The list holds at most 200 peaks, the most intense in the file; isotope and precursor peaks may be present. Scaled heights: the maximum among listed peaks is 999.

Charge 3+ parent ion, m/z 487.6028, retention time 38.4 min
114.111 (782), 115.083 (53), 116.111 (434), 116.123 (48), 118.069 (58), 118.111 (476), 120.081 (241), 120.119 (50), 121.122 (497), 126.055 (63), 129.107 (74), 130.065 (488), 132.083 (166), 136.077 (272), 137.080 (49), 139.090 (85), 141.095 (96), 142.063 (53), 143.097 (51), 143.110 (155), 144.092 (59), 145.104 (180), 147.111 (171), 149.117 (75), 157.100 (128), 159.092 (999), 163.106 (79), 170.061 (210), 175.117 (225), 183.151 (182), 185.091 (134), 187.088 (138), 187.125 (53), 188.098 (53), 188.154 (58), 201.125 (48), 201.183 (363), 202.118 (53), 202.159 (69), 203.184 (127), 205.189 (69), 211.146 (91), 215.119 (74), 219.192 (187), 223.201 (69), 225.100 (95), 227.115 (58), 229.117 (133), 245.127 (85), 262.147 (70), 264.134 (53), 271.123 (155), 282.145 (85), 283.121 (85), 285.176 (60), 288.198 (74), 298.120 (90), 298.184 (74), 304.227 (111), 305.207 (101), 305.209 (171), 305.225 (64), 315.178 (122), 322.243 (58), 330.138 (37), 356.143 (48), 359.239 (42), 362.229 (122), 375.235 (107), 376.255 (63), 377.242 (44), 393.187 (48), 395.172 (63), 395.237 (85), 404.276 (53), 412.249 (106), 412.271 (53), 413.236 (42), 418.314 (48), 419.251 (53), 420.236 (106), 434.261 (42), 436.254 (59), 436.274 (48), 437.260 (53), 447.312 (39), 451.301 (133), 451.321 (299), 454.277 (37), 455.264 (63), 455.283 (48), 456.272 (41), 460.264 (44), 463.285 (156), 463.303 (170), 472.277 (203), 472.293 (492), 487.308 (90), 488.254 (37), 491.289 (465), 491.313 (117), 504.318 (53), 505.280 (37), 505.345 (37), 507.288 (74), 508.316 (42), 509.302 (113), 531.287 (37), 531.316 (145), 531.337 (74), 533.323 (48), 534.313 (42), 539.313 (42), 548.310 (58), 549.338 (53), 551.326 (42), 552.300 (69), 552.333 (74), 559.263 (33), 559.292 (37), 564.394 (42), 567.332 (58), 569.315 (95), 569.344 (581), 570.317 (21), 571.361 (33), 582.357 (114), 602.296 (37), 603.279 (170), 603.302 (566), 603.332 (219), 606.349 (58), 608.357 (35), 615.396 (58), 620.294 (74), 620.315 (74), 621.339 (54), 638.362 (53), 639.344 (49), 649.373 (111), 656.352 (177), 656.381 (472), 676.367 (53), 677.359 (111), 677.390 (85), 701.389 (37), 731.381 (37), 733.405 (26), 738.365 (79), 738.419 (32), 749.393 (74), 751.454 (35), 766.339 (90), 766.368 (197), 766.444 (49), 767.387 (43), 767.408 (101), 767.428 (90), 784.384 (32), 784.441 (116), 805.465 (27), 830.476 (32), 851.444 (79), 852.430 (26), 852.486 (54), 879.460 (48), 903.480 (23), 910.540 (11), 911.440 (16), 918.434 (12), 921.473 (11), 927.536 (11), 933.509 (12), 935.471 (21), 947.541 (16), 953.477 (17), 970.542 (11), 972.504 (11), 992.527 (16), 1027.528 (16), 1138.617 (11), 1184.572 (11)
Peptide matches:
1) [+304.2054]-WWQSPPLSR, 0.99
Monoisotopic mass: 1459.7879 Da | Intensity explained: 35% | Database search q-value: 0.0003 | Taxon: Felis catus
Assignments: 114.11 -> tag reporter | 116.11 -> tag reporter | 118.11 -> tag reporter | 120.12 -> tag reporter | 121.12 -> tag reporter | 159.09 -> immonium W | 175.12 -> y(1) | 245.13 -> y(2)-17 | 262.15 -> y(2) | 264.13 -> internal SPP-18 | 282.15 -> internal SPP | 285.18 -> y(5)(2+) | 375.24 -> y(3) | 454.28 -> y(4)-18 | 455.26 -> y(4)-17 | 456.27 -> y(4)-17 13C | 463.30 -> a(1) | 472.29 -> y(4) | 491.29 -> b(1) | 551.33 -> y(5)-18 | 569.34 -> y(5) | 638.36 -> y(6)-18 | 639.34 -> y(6)-17 | 649.37 -> a(2) | 656.38 -> y(6) | 677.36 -> b(2) | 767.41 -> y(7)-17 | 784.44 -> y(7) | 953.48 -> y(8)-17 | 972.50 -> b(5)-17

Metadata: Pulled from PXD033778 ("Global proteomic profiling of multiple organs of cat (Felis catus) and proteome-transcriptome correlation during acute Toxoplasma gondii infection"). The sample comes from Felis catus. Experimental condition: time: 7 days post-infection. Protease for the digest: trypsin. Instrument: TripleTOF 5600.